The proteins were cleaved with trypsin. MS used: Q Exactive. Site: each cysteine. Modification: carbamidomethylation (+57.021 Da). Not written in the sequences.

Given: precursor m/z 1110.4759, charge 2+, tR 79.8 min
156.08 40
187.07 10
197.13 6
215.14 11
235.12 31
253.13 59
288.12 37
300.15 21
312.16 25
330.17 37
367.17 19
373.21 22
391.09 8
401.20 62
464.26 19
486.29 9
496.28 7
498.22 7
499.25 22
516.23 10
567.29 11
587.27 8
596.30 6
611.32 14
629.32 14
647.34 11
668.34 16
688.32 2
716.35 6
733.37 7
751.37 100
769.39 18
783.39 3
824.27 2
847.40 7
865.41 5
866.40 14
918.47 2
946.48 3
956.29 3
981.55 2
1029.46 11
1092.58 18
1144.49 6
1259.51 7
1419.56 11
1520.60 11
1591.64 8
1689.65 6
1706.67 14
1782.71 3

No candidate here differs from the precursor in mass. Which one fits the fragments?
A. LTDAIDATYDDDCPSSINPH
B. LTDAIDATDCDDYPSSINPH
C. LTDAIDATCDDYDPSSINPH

C; LTDAIDATCDDYDPSSINPH. Matched b and y ions stand at 13 for A, 15 for B and 17 for C.

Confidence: 0.99
Assigned peaks: {"156.08": "y(1)+", "187.07": "int. DA", "197.13": "b(2)-H2O+", "215.14": "b(2)+", "235.12": "y(2)-H2O+", "253.13": "y(2)+", "288.12": "int. TDA", "300.15": "int. DAI", "312.16": "b(3)-H2O+", "330.17": "b(3)+", "367.17": "y(3)+", "373.21": "a(4)+", "391.09": "int. CDD", "401.20": "b(4)+", "496.28": "b(5)-H2O+", "499.25": "int. PSSIN", "567.29": "y(5)+", "596.30": "int. PSSINP", "629.32": "b(6)+", "733.37": "y(7)-H2O+", "751.37": "y(7)+", "783.39": "b(8)-H2O+", "866.40": "y(8)+", "1029.46": "y(9)+", "1144.49": "y(10)+", "1259.51": "y(11)+", "1419.56": "y(12)+", "1520.60": "y(13)+", "1591.64": "y(14)+", "1689.65": "y(15)-NH3+", "1706.67": "y(15)+"}